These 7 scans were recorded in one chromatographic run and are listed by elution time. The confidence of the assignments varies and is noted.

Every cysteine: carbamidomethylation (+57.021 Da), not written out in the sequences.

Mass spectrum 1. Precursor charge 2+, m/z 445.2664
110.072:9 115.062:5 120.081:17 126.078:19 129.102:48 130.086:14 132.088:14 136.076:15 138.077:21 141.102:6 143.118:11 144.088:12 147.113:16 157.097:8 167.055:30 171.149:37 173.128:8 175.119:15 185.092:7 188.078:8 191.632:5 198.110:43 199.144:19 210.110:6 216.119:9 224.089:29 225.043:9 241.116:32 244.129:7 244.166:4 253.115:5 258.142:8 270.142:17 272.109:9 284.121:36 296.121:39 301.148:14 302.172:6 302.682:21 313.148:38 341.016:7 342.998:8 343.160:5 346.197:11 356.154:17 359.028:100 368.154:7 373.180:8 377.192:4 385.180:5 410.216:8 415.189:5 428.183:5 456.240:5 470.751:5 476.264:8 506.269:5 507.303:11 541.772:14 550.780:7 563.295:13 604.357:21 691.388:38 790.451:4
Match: VVSPGFRK (confidence 99%)
PTMs: none | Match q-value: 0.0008 | Neutral mass: 888.518 Da | Order not fixed by the main ion series: G5-R7
Peak identities:
* 120.081 = F immonium
* 129.102 = y1-H2O
* 130.086 = y1-NH3
* 147.113 = y1
* 171.149 = a2
* 199.144 = b2
* 302.682 = y5(2+)
* 346.197 = y6(2+)
* 507.303 = y4
* 604.357 = y5
* 691.388 = y6
* 790.451 = y7

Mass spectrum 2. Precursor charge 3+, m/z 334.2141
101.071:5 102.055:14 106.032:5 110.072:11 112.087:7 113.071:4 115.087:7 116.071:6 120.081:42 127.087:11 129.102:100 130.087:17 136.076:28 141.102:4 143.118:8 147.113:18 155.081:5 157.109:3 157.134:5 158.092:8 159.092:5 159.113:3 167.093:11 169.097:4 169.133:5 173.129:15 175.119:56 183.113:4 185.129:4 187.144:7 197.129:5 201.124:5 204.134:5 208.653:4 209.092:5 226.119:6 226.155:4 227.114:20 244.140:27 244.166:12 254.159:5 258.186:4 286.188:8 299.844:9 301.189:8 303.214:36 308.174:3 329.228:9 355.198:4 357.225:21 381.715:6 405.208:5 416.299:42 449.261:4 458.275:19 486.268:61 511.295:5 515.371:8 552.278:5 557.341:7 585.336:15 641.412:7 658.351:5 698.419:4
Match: SRIEVLKR (confidence 99%)
PTMs: none | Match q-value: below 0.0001 | Neutral mass: 999.620 Da | Order not fixed by the main ion series: S1-R2
Peak identities:
* 102.055 = E immonium
* 112.087 = R-NH3 immonium
* 157.109 = y1-H2O
* 158.092 = y1-NH3
* 175.119 = y1
* 208.653 = y3(2+)
* 227.114 = b2-NH3
* 244.140 = b2
* 258.186 = y4(2+)
* 286.188 = y2-NH3
* 303.214 = y2
* 329.228 = a3
* 357.225 = b3
* 416.299 = y3
* 458.275 = a4
* 486.268 = b4
* 515.371 = y4
* 557.341 = a5
* 585.336 = b5
* 698.419 = b6

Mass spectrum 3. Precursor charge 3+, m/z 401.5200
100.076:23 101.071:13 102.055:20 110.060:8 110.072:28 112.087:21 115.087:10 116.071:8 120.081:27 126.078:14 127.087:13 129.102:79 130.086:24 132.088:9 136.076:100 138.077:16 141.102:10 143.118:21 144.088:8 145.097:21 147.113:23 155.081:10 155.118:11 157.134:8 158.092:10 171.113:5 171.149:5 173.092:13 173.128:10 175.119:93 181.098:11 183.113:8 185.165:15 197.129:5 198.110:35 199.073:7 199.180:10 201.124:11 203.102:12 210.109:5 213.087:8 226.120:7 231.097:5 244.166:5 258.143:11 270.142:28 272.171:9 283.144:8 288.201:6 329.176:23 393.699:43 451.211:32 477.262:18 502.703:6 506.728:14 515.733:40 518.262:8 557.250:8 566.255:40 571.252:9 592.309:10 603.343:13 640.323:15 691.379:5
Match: ATEDEYYRR (confidence 99%)
PTMs: none | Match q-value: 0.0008 | Neutral mass: 1201.538 Da | Order not fixed by the main ion series: Y6-R8
Peak identities:
* 102.055 = E immonium
* 112.087 = R-NH3 immonium
* 136.076 = Y immonium
* 145.097 = a2
* 155.081 = b2-H2O
* 158.092 = y1-NH3
* 173.092 = b2
* 175.119 = y1
* 203.102 = int. TE-CO
* 213.087 = int. TE-H2O
* 231.097 = int. TE
* 329.176 = y4(2+)
* 393.699 = y5(2+)
* 451.211 = y6(2+)
* 506.728 = y7-H2O(2+)
* 515.733 = y7(2+)
* 557.250 = y8-H2O(2+)
* 566.255 = y8(2+)
* 640.323 = y4-NH3

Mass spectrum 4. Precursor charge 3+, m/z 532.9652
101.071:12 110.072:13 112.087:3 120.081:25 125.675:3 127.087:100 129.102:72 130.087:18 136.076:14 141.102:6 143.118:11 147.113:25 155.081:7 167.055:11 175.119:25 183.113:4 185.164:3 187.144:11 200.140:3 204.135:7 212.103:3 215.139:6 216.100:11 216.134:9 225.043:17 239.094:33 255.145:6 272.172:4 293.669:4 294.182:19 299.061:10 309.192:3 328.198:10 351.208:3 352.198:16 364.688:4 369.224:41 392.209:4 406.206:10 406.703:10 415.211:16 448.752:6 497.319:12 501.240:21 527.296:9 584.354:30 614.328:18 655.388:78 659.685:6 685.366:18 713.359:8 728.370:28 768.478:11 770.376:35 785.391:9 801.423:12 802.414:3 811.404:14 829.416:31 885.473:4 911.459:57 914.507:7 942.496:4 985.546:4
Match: SRQELNTIASKPPR (confidence 99%)
PTMs: none | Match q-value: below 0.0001 | Neutral mass: 1595.874 Da | Order not fixed by the main ion series: S1-E4
Peak identities:
* 101.071 = Q immonium
* 112.087 = R-NH3 immonium
* 175.119 = y1
* 255.145 = y2-NH3
* 272.172 = y2
* 328.198 = y6(2+)
* 352.198 = y3-NH3
* 364.688 = b6(2+)
* 369.224 = y3
* 406.206 = b7-H2O(2+)
* 406.703 = b7-NH3(2+)
* 415.211 = b7(2+)
* 497.319 = y4
* 501.240 = b4
* 527.296 = precursor-NH3(3+)
* 584.354 = y5
* 614.328 = b5
* 655.388 = y6
* 728.370 = b6
* 768.478 = y7
* 801.423 = a7
* 811.404 = b7-H2O
* 829.416 = b7
* 914.507 = a8
* 942.496 = b8

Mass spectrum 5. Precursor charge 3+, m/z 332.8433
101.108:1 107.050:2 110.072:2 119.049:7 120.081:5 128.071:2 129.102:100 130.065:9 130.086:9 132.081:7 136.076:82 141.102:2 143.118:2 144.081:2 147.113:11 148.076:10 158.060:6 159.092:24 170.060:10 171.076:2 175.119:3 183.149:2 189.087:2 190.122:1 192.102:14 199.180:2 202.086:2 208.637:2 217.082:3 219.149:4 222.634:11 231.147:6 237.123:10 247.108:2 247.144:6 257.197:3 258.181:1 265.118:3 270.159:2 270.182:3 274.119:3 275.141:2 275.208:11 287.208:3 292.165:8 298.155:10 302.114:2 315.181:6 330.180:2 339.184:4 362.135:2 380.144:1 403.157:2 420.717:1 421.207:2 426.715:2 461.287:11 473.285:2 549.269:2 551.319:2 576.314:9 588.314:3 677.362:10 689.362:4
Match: FATTSGEKR (confidence 30%)
Neutral mass: 995.508 Da
Peak identities:
* 101.108 = K immonium
* 120.081 = F immonium
* 175.119 = y1
* 292.165 = a3
* 330.180 = y6-H2O(2+)
* 339.184 = y6(2+)
* 421.207 = b4
* 576.314 = y5
* 677.362 = y6

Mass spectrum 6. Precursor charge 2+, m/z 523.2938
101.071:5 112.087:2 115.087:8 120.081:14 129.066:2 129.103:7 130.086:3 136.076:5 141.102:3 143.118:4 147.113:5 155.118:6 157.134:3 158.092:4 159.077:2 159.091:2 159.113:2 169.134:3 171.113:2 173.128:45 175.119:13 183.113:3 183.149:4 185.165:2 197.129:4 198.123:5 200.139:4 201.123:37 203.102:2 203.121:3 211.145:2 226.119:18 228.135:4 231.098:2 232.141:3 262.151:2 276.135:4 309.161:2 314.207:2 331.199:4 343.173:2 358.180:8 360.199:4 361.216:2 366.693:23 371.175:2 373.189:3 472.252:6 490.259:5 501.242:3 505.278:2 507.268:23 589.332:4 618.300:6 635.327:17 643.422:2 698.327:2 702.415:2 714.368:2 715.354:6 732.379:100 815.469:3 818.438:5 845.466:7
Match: SLIPQFQGR (confidence 99%)
PTMs: none | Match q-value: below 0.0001 | Neutral mass: 1044.573 Da | Order not fixed by the main ion series: S1-L2
Peak identities:
* 101.071 = Q immonium
* 112.087 = R-NH3 immonium
* 120.081 = F immonium
* 158.092 = y1-NH3
* 173.128 = a2
* 175.119 = y1
* 183.113 = b2-H2O
* 183.149 = int. IP-CO
* 198.123 = int. PQ-CO
* 201.123 = b2
* 211.145 = int. IP
* 226.119 = int. PQ
* 232.141 = y2
* 276.135 = int. QF
* 314.207 = b3
* 343.173 = y3-NH3
* 358.180 = y6-NH3(2+)
* 360.199 = y3
* 366.693 = y6(2+)
* 373.189 = int. PQF
* 501.242 = int. PQFQ
* 507.268 = y4
* 618.300 = y5-NH3
* 635.327 = y5
* 715.354 = y6-NH3
* 732.379 = y6
* 845.466 = y7

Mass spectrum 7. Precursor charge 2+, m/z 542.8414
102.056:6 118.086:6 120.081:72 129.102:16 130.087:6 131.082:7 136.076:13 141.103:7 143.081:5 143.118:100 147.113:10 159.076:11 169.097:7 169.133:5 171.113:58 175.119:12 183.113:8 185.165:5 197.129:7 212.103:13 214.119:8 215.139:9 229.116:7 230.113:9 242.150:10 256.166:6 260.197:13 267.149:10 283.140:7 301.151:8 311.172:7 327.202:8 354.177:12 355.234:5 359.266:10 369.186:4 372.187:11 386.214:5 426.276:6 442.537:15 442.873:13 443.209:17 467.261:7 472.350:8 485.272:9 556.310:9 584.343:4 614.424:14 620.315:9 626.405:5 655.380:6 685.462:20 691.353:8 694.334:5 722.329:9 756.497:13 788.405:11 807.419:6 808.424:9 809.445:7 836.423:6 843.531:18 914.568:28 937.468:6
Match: AVASAAAALVLK (confidence 99%)
PTMs: none | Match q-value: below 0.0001 | Neutral mass: 1083.668 Da | Order not fixed by the main ion series: A1-V2
Peak identities:
* 129.102 = y1-H2O
* 130.087 = y1-NH3
* 143.118 = a2
* 147.113 = y1
* 171.113 = b2
* 212.103 = int. ASA-H2O
* 214.119 = int. AAA
* 230.113 = int. ASA
* 242.150 = b3
* 256.166 = int. AAL
* 260.197 = y2
* 301.151 = int. ASAA
* 311.172 = b4-H2O
* 327.202 = int. AAAL
* 355.234 = int. AALV
* 359.266 = y3
* 472.350 = y4
* 614.424 = y6
* 685.462 = y7
* 756.497 = y8
* 843.531 = y9
* 914.568 = y10

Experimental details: Organisms in this study: Mycobacterium tuberculosis and Homo sapiens. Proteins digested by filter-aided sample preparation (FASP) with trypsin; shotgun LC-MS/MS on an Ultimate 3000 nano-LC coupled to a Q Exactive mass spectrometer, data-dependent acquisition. Sample conditions: extract: FASP tryptic digest. Enzyme: trypsin. How were the spectra acquired? On Q Exactive, using HCD.